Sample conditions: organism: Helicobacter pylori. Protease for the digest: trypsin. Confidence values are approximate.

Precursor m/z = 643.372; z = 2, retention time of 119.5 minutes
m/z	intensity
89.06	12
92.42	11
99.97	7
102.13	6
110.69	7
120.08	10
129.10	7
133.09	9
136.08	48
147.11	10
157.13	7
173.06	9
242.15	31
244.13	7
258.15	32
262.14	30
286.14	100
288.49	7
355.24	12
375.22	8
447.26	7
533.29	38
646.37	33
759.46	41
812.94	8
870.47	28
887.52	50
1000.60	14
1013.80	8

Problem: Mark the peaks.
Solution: 129.10 -> y1-H2O | 147.11 -> y1 | 173.06 -> b2 | 242.15 -> internal IQ | 244.13 -> y2-H2O | 258.15 -> a3 | 262.14 -> y2 | 286.14 -> b3 | 355.24 -> internal LIQ | 375.22 -> y3 | 533.29 -> y5 | 646.37 -> y6 | 759.46 -> y7 | 887.52 -> y8 | 1000.60 -> y9

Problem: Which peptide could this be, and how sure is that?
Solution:
- DGLIQLISAIDK, very strong

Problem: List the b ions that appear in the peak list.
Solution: b2 and b3.

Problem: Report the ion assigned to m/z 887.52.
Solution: The signal at m/z 887.52 corresponds to y8, namely the last 8 residues (QLISAIDK), charge 1+.

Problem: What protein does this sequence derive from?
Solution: Ribosomal protein uS12 methylthiotransferase RimO (rimO, A0A1A9H8P4, Helicobacter pylori), residues 208 to 219 (not unique: other genes encoding it, 1).

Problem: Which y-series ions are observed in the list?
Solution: y1, y2, y3, y5, y6, y7, y8 and y9.